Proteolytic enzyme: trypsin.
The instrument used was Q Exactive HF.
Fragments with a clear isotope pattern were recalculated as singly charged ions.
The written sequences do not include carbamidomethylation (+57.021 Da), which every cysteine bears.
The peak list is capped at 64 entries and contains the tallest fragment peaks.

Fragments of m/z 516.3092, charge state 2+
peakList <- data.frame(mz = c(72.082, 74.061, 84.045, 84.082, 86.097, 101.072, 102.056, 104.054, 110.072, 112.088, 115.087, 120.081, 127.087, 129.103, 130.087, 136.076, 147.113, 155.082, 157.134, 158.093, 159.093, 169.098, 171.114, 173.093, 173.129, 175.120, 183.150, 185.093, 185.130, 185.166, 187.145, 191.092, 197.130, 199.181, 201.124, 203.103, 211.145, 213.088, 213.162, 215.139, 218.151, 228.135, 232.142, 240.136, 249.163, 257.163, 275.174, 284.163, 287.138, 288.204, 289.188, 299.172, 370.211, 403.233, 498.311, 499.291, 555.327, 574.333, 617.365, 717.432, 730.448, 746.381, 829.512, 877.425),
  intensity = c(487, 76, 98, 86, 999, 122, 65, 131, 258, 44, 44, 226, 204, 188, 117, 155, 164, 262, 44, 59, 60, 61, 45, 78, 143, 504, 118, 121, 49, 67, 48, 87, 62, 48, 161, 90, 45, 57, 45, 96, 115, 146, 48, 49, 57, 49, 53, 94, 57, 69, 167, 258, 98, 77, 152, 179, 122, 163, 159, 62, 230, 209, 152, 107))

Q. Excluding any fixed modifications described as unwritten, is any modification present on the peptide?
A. None.

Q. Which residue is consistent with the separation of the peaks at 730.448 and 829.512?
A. The gap equals 99.064 and corresponds to valine (V), which has a residue mass of 99.068.

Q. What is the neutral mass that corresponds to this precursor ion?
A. 1030.604 Da, from (m/z − 1.00728) × 2.

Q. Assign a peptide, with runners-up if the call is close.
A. TTVLSLIER [confident, 99%]

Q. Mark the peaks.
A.
72.082: Imm-V
74.061: a1+
84.045: Imm-E-H2O
86.097: Imm-L/I
102.056: Imm-E
112.088: Imm-R-NH3
158.093: y1-NH3+
175.120: y1+
185.093: b2-H2O+
203.103: b2+
284.163: b3-H2O+
287.138: y2-NH3+
617.365: y5+
730.448: y6+
829.512: y7+

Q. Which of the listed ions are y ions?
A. y1, y5, y6 and y7.

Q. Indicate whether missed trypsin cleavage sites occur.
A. No missed cleavages.

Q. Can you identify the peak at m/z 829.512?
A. Peak at m/z 829.512, assigned y7+: the last 7 residues (VLSLIER), charge 1+.

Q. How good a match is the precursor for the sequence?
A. The mass error is +1.5 ppm, as the calculated m/z is 516.3084.